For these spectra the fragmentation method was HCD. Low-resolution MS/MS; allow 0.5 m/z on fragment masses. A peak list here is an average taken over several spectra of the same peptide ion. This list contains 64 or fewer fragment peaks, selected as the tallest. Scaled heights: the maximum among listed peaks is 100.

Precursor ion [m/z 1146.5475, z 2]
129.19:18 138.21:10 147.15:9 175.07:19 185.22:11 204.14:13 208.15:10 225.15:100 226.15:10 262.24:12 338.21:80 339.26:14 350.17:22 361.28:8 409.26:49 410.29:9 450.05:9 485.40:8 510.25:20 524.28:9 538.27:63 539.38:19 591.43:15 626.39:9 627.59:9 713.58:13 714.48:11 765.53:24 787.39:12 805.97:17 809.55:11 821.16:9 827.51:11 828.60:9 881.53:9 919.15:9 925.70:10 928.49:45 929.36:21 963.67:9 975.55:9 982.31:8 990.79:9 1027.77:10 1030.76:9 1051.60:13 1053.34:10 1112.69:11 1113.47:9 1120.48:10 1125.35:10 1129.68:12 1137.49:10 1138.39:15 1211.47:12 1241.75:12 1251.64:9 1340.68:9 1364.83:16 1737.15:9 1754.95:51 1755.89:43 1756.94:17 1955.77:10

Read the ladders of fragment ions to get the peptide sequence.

The neutral mass calculated from the precursor m/z 1146.5475 and charge 2+ is 2291.080 Da.

y ladder from the C-terminus, baseline water + proton = 19.018:
y1 147.15: +128.13 = K/Q
y2 262.24: +115.09 = D
y3 361.28: +99.04 = V
y5 591.43: +230.15 = possibly D + D, or E + T, or M + V
y7 765.53: +174.10 = possibly A + C, or S + S
y8 928.49: +162.96 = Y
y10 1112.69: +184.20 = possibly A + L/I, or P + S
y11 1241.75: +129.06 = E
y12 1340.68: +98.93 = V
y 1754.95: +414.27 = a gap, left open
From the last y ion up to MH+: 537.14 = a gap, left open

Reading from the N-terminal end, the b series starts at a proton (1.007):
b2 225.15: +224.14 = possibly H + S
b3 338.21: +113.06 = L/I
b4 409.26: +71.05 = A
b5 538.27: +129.01 = E
b 1051.60: +513.33 = a gap, left open
b 1251.64: +200.04 = possibly A + E, or C + P, or L/I + S, or T + V
b 1364.83: +113.19 = L/I

Joining the ladders at b 1251.64 and y 1112.69: 71.24 = A

Together the steps give <gap 224.14>LAE<gap 414.27>VEALY<gap 174.10><gap 230.15>VD(K/Q), with each open stretch written as its mass. L is written for L/I.

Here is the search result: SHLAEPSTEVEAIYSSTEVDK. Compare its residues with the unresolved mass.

The gap of 224.14 is SH, calculated 224.091.
The gap of 414.27 is PSTE, calculated 414.175.
The gap of 174.10 is SS, calculated 174.064.
The gap of 230.15 is TE, calculated 230.090.
The whole peptide comes to 2291.081 Da, against 2291.080 measured.

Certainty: almost certain
Ion assignments:
129.19,y1-H2O
147.15,y1
208.15,b2-NH3
225.15,b2
262.24,y2
338.21,b3
361.28,y3
409.26,b4
410.29,b4 isotope
510.25,a5
538.27,b5
539.38,b5 isotope
591.43,y5
626.39,b12²⁺
765.53,y7
928.49,y8
929.36,y8 isotope
1051.60,b10
1112.69,y10
1137.49,parent-H2O²⁺
1241.75,y11
1251.64,b12
1340.68,y12
1364.83,b13
1754.95,y16
1755.89,y16 isotope